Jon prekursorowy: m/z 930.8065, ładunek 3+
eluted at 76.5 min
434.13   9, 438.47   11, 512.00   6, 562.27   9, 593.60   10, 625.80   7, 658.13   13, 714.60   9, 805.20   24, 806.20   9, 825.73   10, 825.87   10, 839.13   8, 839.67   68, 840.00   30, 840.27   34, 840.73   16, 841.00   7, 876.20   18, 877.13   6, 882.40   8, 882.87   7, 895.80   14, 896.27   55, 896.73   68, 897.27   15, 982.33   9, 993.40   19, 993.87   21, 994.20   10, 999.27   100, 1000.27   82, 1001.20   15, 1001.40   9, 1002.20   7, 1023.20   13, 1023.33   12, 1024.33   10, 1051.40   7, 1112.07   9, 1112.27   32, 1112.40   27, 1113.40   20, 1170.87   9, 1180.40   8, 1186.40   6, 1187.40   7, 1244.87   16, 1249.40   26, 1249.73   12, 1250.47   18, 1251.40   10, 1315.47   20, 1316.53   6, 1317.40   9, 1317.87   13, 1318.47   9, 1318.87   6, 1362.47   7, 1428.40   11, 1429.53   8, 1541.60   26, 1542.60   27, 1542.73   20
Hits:
- [+304.2071]-EQQN[+0.9840]AFYEILHLPNLNEEQR - 80%
- [+304.2071]-EQQ[+0.9840]NAFYEILHLPNLNEEQR - 15%
The fragments leave the site open.
From protein: Immunoglobulin G-binding protein A (spa, P38507)
Fragment matches under the best match:
434.13   9 b1, 438.47   11 none, 512.00   6 b6++, 562.27   9 b2, 593.60   10 none, 625.80   7 none, 658.13   13 y5-NH3 or b8++, 714.60   9 none, 805.20   24 b4, 806.20   9 b4 13C, 825.73   10 none, 825.87   10 none, 839.13   8 none, 839.67   68 b11++, 840.00   30 none, 840.27   34 none, 840.73   16 none, 841.00   7 none, 876.20   18 b5, 877.13   6 b5 13C, 882.40   8 none, 882.87   7 none, 895.80   14 none, 896.27   55 none, 896.73   68 b12++, 897.27   15 none, 982.33   9 y8-NH3, 993.40   19 none, 993.87   21 y16++, 994.20   10 none, 999.27   100 y8, 1000.27   82 none, 1001.20   15 none, 1001.40   9 none, 1002.20   7 none, 1023.20   13 b6, 1023.33   12 none, 1024.33   10 none, 1051.40   7 y17++, 1112.07   9 none, 1112.27   32 y9, 1112.40   27 none, 1113.40   20 none, 1170.87   9 none, 1180.40   8 b17++, 1186.40   6 b7, 1187.40   7 none, 1244.87   16 b18++, 1249.40   26 y10, 1249.73   12 none, 1250.47   18 none, 1251.40   10 none, 1315.47   20 b8, 1316.53   6 b8 13C, 1317.40   9 none, 1317.87   13 none, 1318.47   9 none, 1318.87   6 none, 1362.47   7 y11, 1428.40   11 b9, 1429.53   8 b9 13C, 1541.60   26 b10, 1542.60   27 b10 13C, 1542.73   20 none

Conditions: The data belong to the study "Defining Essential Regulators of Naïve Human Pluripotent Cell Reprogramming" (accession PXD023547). The biological material was derived from Homo sapiens. Sample conditions: material: pluripotent stem cell chromatin; extract: anti-PCGF3+5 chromatin immunoprecipitation (RIME). The proteins underwent trypsin digestion. Spectra from Orbitrap Fusion Lumos, fragmentation method CID. The fragment scans are low resolution (about ±0.5 m/z).